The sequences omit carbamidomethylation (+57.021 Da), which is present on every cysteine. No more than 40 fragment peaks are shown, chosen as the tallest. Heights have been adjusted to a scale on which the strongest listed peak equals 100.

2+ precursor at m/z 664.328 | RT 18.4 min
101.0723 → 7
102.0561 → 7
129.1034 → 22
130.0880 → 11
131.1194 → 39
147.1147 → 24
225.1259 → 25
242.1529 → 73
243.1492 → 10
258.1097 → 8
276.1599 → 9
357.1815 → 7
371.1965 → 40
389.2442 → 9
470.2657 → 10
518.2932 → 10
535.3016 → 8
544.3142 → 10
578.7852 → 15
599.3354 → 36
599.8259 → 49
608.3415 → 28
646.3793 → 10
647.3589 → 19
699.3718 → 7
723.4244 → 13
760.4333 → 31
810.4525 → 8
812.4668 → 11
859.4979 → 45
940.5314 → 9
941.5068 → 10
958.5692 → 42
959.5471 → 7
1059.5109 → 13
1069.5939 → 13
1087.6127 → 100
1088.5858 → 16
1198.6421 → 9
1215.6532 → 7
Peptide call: [Acetyl]-MEGSASPPEKPR
Probability correct: 0.60
Assignments:
ion	m/z
imm(E)	102.0561
y5-18	608.3415
y6	723.4244
y7	810.4525

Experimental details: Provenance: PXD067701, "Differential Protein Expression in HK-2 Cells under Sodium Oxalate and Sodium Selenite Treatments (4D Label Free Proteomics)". This one is from Homo sapiens. The sample: strain: HK-2; material: cells. The proteins had been digested by trypsin. Measured on Q Exactive (HCD).